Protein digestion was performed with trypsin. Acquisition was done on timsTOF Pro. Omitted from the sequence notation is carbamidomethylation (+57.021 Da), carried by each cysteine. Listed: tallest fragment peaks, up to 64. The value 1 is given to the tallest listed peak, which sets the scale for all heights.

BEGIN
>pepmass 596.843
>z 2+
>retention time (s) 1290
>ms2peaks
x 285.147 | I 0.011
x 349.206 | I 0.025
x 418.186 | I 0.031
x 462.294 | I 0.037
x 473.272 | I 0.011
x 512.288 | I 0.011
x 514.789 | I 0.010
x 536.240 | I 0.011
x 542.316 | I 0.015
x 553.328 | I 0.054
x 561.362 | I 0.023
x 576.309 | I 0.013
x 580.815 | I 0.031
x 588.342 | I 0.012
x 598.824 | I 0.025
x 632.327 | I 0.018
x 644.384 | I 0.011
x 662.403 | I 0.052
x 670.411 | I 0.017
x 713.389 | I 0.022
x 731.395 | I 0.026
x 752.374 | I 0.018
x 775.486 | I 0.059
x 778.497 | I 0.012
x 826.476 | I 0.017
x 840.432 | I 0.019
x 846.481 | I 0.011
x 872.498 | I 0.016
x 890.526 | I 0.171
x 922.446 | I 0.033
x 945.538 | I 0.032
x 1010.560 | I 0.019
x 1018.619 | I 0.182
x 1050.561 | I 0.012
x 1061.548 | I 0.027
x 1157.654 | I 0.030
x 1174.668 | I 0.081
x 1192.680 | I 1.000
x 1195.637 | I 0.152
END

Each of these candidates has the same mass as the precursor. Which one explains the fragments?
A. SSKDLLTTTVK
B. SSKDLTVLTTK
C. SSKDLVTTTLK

Choice B (SSKDLTVLTTK). Totals of matched b and y ions: 6 for A, 13 for B and 8 for C.

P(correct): 99%
Matched peaks: 349.206 y3, 418.186 b4, 462.294 y4, 473.272 b9^2, 514.789 b10-H2O^2, 553.328 y10^2, 561.362 y5, 632.327 b6, 662.403 y6, 713.389 b7-H2O, 731.395 b7, 775.486 y7, 826.476 b8-H2O, 872.498 y8-H2O, 890.526 y8, 945.538 b9, 1018.619 y9, 1192.680 prec